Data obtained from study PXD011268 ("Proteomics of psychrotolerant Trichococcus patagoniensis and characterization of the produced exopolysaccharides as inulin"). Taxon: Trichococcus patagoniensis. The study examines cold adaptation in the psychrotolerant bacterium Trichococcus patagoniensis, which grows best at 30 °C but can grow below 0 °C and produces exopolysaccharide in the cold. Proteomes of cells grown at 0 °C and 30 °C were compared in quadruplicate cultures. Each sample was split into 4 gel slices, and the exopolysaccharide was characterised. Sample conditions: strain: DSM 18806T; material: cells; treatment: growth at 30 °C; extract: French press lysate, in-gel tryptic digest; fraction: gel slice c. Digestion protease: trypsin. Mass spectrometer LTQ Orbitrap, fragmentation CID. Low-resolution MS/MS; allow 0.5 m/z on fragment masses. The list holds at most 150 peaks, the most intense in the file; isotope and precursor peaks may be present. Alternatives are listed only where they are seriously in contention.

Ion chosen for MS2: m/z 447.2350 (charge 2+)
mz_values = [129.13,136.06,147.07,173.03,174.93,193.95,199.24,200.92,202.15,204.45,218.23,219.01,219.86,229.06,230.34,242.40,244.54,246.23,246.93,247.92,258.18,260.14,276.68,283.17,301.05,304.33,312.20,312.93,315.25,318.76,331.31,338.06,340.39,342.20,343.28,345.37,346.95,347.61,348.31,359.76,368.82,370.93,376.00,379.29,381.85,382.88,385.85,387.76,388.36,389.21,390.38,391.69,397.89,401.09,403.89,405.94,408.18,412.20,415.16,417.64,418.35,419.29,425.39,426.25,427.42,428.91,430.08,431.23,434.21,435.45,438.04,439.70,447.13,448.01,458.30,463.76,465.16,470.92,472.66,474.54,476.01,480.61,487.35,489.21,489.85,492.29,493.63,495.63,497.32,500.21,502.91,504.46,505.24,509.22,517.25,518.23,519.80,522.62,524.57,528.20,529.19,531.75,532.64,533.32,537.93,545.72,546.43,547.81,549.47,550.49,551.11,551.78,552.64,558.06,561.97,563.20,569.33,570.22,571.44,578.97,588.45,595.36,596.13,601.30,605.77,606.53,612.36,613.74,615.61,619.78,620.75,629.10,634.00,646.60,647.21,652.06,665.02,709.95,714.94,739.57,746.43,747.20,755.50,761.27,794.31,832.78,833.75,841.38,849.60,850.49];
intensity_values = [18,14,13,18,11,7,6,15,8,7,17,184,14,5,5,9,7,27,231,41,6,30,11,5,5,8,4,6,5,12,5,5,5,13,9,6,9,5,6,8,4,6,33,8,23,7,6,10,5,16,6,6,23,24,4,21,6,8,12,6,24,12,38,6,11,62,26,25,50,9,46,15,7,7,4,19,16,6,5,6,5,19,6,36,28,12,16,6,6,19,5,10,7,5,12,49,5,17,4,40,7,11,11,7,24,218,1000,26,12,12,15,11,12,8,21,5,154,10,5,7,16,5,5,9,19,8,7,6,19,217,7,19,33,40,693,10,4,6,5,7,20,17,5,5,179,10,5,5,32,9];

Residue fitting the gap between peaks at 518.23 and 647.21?
Observed 128.98, residue mass 129.04, matched to glutamate (E).

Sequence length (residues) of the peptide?
7 residues.

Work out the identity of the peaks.
260.14 y2; 518.23 y4; 647.21 y5; 794.31 y6; 246.93 b2; 376.00 b3; 219.01 a2

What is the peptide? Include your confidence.
VFEEELK
Conf.: 0.99